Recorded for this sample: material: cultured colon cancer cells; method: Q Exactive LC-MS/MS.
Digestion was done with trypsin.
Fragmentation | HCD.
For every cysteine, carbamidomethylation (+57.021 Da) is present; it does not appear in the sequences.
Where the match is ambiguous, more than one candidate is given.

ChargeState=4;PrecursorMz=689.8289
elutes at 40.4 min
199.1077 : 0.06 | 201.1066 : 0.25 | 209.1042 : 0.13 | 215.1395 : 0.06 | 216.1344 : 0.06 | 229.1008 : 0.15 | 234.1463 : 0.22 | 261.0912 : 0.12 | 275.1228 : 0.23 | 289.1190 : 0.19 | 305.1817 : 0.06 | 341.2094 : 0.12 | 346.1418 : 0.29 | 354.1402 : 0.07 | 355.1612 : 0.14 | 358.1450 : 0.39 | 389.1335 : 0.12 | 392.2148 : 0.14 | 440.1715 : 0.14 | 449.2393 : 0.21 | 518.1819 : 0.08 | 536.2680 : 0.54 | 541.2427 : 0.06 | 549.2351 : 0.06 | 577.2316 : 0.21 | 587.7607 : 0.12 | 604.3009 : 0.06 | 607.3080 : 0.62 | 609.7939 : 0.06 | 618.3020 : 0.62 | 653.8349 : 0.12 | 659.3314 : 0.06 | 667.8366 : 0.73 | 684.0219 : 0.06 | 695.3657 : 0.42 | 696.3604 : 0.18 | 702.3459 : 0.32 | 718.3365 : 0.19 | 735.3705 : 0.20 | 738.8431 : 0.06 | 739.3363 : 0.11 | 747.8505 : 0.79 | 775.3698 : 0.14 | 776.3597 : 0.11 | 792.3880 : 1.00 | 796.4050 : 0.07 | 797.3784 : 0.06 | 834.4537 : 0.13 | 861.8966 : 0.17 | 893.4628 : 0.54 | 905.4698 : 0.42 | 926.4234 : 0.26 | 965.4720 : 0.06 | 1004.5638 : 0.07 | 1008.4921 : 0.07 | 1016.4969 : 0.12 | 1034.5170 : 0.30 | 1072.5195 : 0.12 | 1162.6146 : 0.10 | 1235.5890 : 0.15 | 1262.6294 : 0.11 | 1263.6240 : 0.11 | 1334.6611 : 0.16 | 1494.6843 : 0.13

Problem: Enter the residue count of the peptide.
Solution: 25 residues long.

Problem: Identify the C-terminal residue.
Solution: Lysine (K)

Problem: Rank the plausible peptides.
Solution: KKKQEDGEEYVCPMELGQASGSASK, probability 99%

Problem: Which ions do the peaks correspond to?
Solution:
- 201.11: internal PM-CO
- 216.13: y2-H2O
- 229.10: internal PM
- 234.15: y2
- 261.09: internal ME
- 305.18: y3
- 358.15: internal PME
- 389.13: internal CPM
- 392.21: y4
- 449.24: y5
- 536.27: y6
- 607.31: y7
- 609.79: b10-NH3++
- 618.30: b10++
- 659.33: b11-NH3++
- 667.84: b11++
- 718.34: y8-NH3
- 735.37: y8
- 738.84: b12-H2O++
- 739.34: b12-NH3++
- 747.85: b12++
- 775.37: y9-NH3
- 792.39: y9
- 861.90: b14++
- 905.47: y10
- 926.42: b15++
- 1016.50: y11-H2O
- 1034.52: y11
- 1072.52: b9
- 1235.59: b10
- 1262.63: y13
- 1263.62: y13 M+1
- 1334.66: b11
- 1494.68: b12

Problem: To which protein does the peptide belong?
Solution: Liprin-beta-1 (PPFIBP1, Q86W92), residues 915 to 939.

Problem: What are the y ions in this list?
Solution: y2, y3, y4, y5, y6, y7, y8, y9, y10, y11 and y13.

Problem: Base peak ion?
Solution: The peak at m/z 792.3880 is the ion y9, which here means the last 9 residues (GQASGSASK), charge 1+.